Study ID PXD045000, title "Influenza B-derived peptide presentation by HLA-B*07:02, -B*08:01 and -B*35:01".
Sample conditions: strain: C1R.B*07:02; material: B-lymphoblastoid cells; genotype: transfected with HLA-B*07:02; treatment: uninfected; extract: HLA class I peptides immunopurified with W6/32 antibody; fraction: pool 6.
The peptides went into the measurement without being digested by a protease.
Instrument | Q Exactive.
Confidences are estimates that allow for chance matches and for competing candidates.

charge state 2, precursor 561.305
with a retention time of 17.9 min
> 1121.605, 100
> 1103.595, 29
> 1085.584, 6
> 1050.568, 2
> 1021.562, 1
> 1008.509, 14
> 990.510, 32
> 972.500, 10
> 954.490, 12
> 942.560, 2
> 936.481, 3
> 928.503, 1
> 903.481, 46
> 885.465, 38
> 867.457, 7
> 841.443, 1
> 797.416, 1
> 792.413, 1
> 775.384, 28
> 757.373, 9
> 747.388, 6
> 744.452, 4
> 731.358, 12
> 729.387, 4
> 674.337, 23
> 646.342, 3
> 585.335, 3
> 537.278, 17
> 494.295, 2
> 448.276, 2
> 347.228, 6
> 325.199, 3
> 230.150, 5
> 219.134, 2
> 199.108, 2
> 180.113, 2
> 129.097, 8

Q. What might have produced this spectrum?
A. APRPDHTKSI
Match confidence: almost certain

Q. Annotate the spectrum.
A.
m/z 219.134: y2
m/z 347.228: y3
m/z 448.276: y4
m/z 585.335: y5
m/z 797.416: y7
m/z 1050.568: y9
m/z 325.199: b3
m/z 537.278: b5
m/z 674.337: b6
m/z 775.384: b7
m/z 903.481: b8
m/z 990.510: b9
m/z 936.481: y8-NH3
m/z 757.373: b7-H2O
m/z 885.465: b8-H2O
m/z 972.500: b9-H2O
m/z 646.342: a6
m/z 747.388: a7
m/z 1121.605: prec
m/z 230.150: TK internal

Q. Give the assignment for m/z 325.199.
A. The ion b3 accounts for m/z 325.199: the first 3 residues (APR), charge 1+.

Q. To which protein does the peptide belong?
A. Serine/threonine-protein kinase PAK 2 (PAK2, Q13177), residues 184 to 193.

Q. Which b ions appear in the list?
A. b3, b5, b6, b7, b8 and b9.